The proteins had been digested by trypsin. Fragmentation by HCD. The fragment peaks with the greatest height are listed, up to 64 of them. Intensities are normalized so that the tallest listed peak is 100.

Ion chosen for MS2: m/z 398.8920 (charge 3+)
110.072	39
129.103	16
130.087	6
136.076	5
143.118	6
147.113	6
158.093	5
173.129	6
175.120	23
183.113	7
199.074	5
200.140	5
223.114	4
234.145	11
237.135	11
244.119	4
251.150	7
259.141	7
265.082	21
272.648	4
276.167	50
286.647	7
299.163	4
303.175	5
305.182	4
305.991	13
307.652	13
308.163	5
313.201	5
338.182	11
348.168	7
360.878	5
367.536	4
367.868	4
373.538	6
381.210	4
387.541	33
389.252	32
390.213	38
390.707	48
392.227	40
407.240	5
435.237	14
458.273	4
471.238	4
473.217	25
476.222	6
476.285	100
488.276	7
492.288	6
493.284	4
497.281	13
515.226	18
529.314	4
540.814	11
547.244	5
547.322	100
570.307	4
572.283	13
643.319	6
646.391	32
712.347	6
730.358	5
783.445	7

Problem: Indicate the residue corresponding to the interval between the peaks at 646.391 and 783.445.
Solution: Spacing 137.054 -> histidine (H), residue mass 137.059.

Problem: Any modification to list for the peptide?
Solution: The answer is no.

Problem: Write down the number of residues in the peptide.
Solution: Length: 11 residues.

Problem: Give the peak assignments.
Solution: y1 175.120, y2 276.167, y3 389.252, y4 476.285, y5 547.322, y6 646.391, y7 783.445, y7++ 392.227, y9++ 492.288, y10++ 540.814, y10+++ 360.878, y1-NH3 158.093, y2-NH3 259.141, y4-H2O 458.273, y5-H2O 529.314, internal-HV 237.135, internal-LH 251.150, internal-SLH 338.182, internal-PSLH 435.237, imm(H) 110.072

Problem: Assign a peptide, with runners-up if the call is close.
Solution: NPSLHVASLTR
How sure: high, 99%